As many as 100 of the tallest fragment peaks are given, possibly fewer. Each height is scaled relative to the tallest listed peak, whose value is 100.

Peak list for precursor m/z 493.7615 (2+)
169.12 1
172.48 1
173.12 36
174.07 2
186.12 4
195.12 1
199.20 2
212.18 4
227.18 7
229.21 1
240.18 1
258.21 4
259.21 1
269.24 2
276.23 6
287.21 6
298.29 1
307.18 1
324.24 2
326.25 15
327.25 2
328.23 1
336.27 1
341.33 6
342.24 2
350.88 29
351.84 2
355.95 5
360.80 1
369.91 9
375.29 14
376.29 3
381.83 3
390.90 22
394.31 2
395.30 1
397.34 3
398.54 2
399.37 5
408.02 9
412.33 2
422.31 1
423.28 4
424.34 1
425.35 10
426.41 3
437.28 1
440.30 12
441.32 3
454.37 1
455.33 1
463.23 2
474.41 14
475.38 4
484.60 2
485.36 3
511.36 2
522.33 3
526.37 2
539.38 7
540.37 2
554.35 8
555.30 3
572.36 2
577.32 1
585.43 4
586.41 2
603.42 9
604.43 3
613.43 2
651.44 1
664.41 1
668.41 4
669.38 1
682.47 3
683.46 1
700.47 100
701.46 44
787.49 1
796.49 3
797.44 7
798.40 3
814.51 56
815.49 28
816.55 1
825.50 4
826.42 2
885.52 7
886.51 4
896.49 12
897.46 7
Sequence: TANPEVVEK
Confidence: 99%
Modified residues: none
Molecular formula: C42H71N11O16
Calculated mass: 985.5080 Da
Mass error: +0.4 ppm
Matched intensity: 63%
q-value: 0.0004
Observed mass: 985.508 Da
Fragment matches: 173.12: b2+; 258.21: y2-H2O+; 269.24: b3-H2O+; 276.23: y2+; 287.21: b3+; 350.88: y6++; 375.29: y3+; 376.29: y3+ M+1; 408.02: y7++; 474.41: y4+; 475.38: y4+ M+1; 585.43: y5-H2O+; 603.42: y5+; 604.43: y5+ M+1; 682.47: y6-H2O+; 700.47: y6+; 701.46: y6+ M+1; 796.49: y7-H2O+; 797.44: y7-NH3+; 798.40: y7-NH3+ M+1; 814.51: y7+; 815.49: y7+ M+1; 885.52: y8+; 886.51: y8+ M+1

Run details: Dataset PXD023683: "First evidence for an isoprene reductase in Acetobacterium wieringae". Sample conditions: organism: enrichment culture (Acetobacterium wieringae and Comamonas sp.); material: cells; medium: H2/bicarbonate minimal medium; treatment: no isoprene; time: 10 days. Proteins were digested with trypsin. Acquisition details: instrument Orbitrap Fusion Lumos, fragmentation HCD. Expect fragment mass errors of up to 0.5 m/z.